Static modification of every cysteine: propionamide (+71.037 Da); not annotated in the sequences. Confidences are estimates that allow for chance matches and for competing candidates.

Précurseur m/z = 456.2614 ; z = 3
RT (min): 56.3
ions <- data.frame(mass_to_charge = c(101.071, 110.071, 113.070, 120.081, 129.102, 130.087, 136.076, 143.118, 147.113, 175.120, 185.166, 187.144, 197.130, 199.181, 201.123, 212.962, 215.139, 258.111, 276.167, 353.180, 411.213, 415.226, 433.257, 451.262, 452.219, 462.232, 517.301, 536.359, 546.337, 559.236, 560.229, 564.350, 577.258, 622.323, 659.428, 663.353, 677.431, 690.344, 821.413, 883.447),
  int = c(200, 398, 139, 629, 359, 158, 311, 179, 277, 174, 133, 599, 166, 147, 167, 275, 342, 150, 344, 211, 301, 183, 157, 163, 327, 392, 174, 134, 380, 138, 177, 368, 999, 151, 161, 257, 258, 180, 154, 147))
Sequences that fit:
- ILHSILLN[+0.9840]GETR (prob. 99%)
Modified residues: deamidation on N8 | Calculated monoisotopic mass: 1365.7616 Da | Intensity explained: 44% | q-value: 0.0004 | Protein: Ubiquitin conjugation factor E4 (UBE4B, A6QNS2) | Protein's organism: Bos taurus
Assigned peaks: imm(H) 110.071, y(1) 175.120, a(2) 199.181, int SI 201.123, y(2) 276.167, b(4)-18 433.257, b(4) 451.262, y(4) 462.232, a(5) 536.359, b(5)-18 546.337, y(5)-17 560.229, b(5) 564.350, y(5) 577.258, b(6)-18 659.428, b(6) 677.431, y(6) 690.344

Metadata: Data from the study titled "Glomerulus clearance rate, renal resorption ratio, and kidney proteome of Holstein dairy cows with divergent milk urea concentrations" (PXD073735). The sample was obtained from Bos taurus. Conditions of this sample: strain: German Holstein; material: kidney cortex and medulla; medium: total mixed ration, 15% crude protein. Digestion protease: trypsin. These spectra were measured on Q Exactive HF.